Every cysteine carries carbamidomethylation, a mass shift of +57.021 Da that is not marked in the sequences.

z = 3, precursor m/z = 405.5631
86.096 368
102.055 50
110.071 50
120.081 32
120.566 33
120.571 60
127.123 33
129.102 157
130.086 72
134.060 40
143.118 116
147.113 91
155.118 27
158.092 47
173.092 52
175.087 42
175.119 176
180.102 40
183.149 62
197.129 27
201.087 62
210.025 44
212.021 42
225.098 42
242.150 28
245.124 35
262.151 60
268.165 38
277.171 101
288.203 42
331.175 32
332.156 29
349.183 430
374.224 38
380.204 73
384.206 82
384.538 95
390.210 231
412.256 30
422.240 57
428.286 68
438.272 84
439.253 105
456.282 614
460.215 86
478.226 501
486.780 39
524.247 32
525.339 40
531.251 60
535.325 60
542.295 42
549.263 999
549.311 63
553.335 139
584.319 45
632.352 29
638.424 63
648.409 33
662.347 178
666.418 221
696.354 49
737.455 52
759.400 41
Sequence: (+26.02)-KSTLPLAESSR, probability 50%
Fragment assignments:
175.12  y1 +R
262.15  y2 +S
349.18  y3 +S
478.23  y4 +E
549.26  y5 +A
662.35  y6 +L
759.40  y7 +P
380.20  y7^2+
155.12  b1 +(+26.02)-K
242.15  b2 +S
456.28  b4 +TL
553.34  b5 +P
277.17  b5^2+
666.42  b6 +L
737.46  b7 +A
158.09  y1-NH3
245.12  y2-NH3
331.18  y3-H2O
332.16  y3-NH3
460.22  y4-H2O
531.25  y5-H2O
438.27  b4-H2O
439.25  b4-NH3
535.33  b5-H2O
268.17  b5-H2O^2+
648.41  b6-H2O
127.12  a1
428.29  a4
525.34  a5
638.42  a6
173.09  int. AE-CO
201.09  int. AE
86.10  imm(L/I)
102.06  imm(E)

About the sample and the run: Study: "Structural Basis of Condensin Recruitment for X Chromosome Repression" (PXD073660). The specimen is from Caenorhabditis elegans. Sample details: treatment: BS3 cross-linking; dose: 0.5 mM BS3; extract: in-gel trypsin digest of cross-linked bands. Digestion enzyme: trypsin. Acquisition was done on Orbitrap Ascend.